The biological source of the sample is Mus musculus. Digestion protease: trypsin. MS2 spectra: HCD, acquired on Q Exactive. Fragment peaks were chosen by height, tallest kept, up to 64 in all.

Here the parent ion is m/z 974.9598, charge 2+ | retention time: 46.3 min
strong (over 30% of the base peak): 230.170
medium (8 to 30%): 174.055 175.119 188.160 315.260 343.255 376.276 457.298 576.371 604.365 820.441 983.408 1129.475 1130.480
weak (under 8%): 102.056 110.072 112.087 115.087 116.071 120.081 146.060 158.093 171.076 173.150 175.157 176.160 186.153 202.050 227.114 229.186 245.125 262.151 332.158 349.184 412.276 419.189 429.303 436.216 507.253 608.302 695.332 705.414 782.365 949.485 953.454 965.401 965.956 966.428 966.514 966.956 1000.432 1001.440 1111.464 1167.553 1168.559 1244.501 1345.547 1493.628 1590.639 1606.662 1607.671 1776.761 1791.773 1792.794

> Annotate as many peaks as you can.
102.056 immonium E | 112.087 immonium R-NH3 | 120.081 immonium F | 158.093 y1-NH3 | 175.119 y1 | 230.170 tag ion | 245.125 y2-NH3 | 262.151 y2 | 315.260 a1 | 332.158 y3-NH3 | 343.255 b1 | 349.184 y3 | 419.189 y4-NH3 | 429.303 a2 | 436.216 y4 | 457.298 b2 | 507.253 y5 | 576.371 a3 | 604.365 b3 | 608.302 y6 | 695.332 y7 | 705.414 b4 | 782.365 y8 | 820.441 b5 | 949.485 b6 | 965.956 p-H2O^2 | 983.408 y9-NH3 | 1000.432 y9 | 1001.440 y9+i | 1111.464 y10-H2O | 1129.475 y10 | 1130.480 y10+i | 1167.553 b7 | 1168.559 b7+i | 1244.501 y11 | 1345.547 y12 | 1606.662 y14 | 1607.671 y14+i

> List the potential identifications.
1. [TMT6plex]-LNFTDEW[Dioxidation]SSTASSSR	90%

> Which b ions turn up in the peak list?
b1, b2, b3, b4, b5, b6 and b7.